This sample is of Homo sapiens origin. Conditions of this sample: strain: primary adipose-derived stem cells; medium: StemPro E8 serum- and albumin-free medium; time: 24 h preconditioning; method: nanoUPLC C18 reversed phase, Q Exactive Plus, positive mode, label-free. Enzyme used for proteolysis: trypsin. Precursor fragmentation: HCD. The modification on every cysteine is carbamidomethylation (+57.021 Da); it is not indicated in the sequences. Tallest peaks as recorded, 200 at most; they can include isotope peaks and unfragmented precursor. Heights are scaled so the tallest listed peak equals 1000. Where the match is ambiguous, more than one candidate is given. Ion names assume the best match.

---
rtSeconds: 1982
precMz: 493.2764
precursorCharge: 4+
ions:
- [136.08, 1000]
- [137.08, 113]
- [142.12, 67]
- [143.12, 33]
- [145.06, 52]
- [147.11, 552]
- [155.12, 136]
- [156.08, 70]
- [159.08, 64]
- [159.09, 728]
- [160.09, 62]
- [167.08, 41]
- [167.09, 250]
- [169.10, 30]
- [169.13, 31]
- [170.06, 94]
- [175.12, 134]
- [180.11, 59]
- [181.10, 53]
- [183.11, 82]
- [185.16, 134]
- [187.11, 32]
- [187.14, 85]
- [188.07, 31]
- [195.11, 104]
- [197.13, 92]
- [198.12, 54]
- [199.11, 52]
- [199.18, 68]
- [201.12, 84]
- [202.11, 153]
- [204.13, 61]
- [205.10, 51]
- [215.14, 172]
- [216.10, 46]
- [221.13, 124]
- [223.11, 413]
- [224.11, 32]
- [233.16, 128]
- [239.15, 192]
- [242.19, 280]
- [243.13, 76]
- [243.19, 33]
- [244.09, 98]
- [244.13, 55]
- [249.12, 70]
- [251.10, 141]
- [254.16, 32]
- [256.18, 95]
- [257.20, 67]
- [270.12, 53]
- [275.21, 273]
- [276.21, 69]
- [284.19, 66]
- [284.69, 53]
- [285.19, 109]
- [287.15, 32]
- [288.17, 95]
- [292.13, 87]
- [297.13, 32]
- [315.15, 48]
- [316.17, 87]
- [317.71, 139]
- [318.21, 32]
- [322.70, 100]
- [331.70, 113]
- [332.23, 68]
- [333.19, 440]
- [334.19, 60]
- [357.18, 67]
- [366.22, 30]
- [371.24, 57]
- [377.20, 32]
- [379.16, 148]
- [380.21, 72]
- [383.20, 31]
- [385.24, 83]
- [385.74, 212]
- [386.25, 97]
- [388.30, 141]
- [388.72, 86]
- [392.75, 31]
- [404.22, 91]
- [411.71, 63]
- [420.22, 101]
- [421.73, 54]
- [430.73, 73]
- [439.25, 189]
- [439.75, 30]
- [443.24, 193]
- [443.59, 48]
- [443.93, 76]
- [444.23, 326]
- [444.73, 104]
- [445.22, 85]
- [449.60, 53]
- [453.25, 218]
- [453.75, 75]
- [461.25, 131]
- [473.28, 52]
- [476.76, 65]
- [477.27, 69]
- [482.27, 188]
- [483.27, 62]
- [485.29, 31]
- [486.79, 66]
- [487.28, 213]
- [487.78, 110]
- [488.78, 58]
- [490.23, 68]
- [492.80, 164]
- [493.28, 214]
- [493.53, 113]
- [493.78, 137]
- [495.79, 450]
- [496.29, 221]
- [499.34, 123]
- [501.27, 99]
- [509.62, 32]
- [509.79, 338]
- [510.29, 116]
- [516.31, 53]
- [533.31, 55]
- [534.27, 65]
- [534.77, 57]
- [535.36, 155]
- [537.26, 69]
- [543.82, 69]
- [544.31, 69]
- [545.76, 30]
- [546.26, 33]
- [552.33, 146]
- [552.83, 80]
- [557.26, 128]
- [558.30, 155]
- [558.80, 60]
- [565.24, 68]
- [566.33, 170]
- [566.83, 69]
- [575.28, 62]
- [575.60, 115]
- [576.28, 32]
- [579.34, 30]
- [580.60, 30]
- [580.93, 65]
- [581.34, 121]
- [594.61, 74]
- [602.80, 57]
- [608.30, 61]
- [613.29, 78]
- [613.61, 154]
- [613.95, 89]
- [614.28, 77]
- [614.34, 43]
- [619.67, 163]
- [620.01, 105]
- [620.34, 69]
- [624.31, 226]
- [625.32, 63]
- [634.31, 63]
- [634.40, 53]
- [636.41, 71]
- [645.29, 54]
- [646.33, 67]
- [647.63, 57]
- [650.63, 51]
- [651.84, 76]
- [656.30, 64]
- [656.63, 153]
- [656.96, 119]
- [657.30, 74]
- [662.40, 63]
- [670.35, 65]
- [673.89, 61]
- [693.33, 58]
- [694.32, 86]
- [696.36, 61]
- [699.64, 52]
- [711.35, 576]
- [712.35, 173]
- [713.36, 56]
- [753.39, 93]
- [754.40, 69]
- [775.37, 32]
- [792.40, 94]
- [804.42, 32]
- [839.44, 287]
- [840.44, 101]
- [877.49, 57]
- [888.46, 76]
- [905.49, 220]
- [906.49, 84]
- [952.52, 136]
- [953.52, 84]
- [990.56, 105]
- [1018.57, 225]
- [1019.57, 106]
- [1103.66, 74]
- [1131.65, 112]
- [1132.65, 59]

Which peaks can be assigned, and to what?
y1 147.11 | y2 333.19 | y3 461.25 | y4 624.31 | y5 711.35 | y6 839.44 | y6 2+ 420.22 | y7 952.52 | y7 2+ 476.76 | y8 2+ 533.31 | y14 3+ 619.67 | b2 215.14 | b3 371.24 | b4 499.34 | b5 662.40 | b5 2+ 331.70 | b6 2+ 388.72 | b7 905.49 | b7 2+ 453.25 | b8 1018.57 | b8 2+ 509.79 | b9 1131.65 | b9 2+ 566.33 | b11 2+ 673.89 | b11 3+ 449.60 | y2-NH3 316.17 | y3-H2O 443.24 | y3-NH3 444.23 | y5-H2O 693.33 | y5-NH3 694.32 | y6-NH3 2+ 411.71 | b2-H2O 197.13 | b5-H2O 2+ 322.70 | b6-NH3 2+ 380.21 | b7-NH3 888.46 | b8-NH3 2+ 501.27 | a2 187.14 | a5 634.40 | a7 877.49 | a9 1103.66 | precursor-H2O 4+ 488.78 | internal-NE-CO 216.10 | internal-SY-CO 223.11 | internal-LK 242.19 | internal-EL 243.13 | internal-NE 244.09 | internal-SY 251.10 | internal-QW-CO 287.15 | internal-YQ 292.13 | internal-QW 315.15 | internal-NEL 357.18 | internal-SYQ 379.16 | internal-SYQW 565.24 | Y immonium 136.08 | W immonium 159.09 | Y immonium isotope 137.08 | W immonium isotope 160.09 | internal-SY-CO isotope 224.11 | internal-LK isotope 243.19 | y2 isotope 334.19 | b7 2+ isotope 453.75 | y7 2+ isotope 477.27 | b8 2+ isotope 510.29 | b9 2+ isotope 566.83 | y14 3+ isotope 620.01 | y14 3+ 2nd isotope 620.34 | y4 isotope 625.32 | y5 isotope 712.35 | y5 2nd isotope 713.36 | y6 isotope 840.44 | b7 isotope 906.49 | b8 isotope 1019.57 | b9 isotope 1132.65

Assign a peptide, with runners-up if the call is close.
{"LTRKYNELLKSYQWK": "99%"}

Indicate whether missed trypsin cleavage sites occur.
3 altogether: after R3, K4 and K10.

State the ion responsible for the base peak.
Ion: Y immonium. m/z: 136.08. Corresponds to the immonium ion of tyrosine.

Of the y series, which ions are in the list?
y1, y2, y3, y4, y5, y6, y7, y8 and y14.

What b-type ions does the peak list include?
b2, b3, b4, b5, b6, b7, b8, b9 and b11.